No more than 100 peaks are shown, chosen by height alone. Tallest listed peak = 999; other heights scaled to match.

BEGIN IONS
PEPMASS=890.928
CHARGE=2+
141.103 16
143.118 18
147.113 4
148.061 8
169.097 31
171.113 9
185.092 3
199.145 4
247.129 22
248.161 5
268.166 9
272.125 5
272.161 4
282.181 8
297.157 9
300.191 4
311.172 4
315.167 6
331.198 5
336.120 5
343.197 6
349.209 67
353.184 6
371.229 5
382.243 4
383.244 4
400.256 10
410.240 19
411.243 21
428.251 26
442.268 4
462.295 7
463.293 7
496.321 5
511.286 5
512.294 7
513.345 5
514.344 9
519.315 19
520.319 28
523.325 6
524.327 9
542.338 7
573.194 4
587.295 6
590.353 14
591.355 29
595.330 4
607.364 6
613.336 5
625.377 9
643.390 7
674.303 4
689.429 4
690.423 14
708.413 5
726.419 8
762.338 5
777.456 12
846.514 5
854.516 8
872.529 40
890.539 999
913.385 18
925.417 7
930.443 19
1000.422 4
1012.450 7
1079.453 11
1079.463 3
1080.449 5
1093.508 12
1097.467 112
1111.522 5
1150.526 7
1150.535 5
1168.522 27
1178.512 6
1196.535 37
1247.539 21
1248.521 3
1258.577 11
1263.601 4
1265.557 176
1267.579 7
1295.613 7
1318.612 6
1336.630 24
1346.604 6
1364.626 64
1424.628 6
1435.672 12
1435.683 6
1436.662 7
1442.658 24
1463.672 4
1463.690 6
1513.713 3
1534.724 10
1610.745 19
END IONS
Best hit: AVPAPSPHTNQYGDVVE [0.90]
Mods: none
Formula: C78H117N21O27
Calculated monoisotopic mass: 1779.8428 Da
Explained intensity: 6%
Cleavages seen: 7 of 16
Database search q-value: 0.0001
Protein's organism: Trichoplusia ni
Observed mass: 1779.841 Da
Residues whose order the peaks leave open: A1-V2, P5-S6, P7-D14
Annotation: 148.061 = y(1), 247.129 = y(2), 1258.577 = y(11), 1442.658 = y(13), 1610.745 = y(15), 171.113 = b(2), 268.166 = b(3), 1435.672 = b(14), 1534.724 = b(15), 143.118 = a(2)

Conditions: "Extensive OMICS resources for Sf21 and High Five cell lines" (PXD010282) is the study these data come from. Species in the dataset: Spodoptera frugiperda and Trichoplusia ni. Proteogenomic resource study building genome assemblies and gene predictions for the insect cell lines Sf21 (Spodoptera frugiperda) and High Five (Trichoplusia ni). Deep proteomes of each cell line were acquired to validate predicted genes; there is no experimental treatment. Recorded for this sample: strain: High Five; material: cells; extract: tryptic peptides, high pH reversed-phase prefractionated; method: MaxQuant Andromeda peak list, HCD FTMS. Protein digestion was performed with trypsin. Note that fragments of known charge are reported as if singly charged.